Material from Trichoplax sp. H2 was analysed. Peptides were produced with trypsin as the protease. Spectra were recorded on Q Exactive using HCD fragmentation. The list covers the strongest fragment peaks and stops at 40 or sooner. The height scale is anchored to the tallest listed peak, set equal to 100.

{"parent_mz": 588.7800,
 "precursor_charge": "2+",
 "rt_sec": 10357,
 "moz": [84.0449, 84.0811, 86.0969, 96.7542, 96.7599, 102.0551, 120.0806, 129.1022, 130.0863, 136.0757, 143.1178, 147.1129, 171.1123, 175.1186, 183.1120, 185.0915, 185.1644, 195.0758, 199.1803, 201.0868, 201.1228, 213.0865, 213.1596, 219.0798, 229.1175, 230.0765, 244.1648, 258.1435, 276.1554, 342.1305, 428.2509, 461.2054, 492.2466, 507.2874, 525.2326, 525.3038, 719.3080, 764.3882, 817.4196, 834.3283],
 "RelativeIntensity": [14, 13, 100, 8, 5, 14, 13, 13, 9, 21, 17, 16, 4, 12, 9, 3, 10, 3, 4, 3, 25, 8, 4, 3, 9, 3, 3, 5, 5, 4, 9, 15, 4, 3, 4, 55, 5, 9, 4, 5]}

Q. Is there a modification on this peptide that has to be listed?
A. Yes. Reportable: cyclisation to pyroglutamate on the N-terminus.

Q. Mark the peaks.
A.
84.0449 → a(1)
84.0811 → Imm-K-17
86.0969 → Imm-L/I
102.0551 → Imm-E
120.0806 → Imm-F
129.1022 → y(1)-18
130.0863 → y(1)-17
147.1129 → y(1)
185.0915 → a(2)
195.0758 → b(2)-18
201.0868 → EA internal
213.0865 → b(2)
258.1435 → y(2)-18
276.1554 → y(2)
342.1305 → b(3)
764.3882 → y(6)
817.4196 → y(7)-18

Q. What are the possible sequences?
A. [Gln->pyro-Glu]-QTEANNFLEK - 99%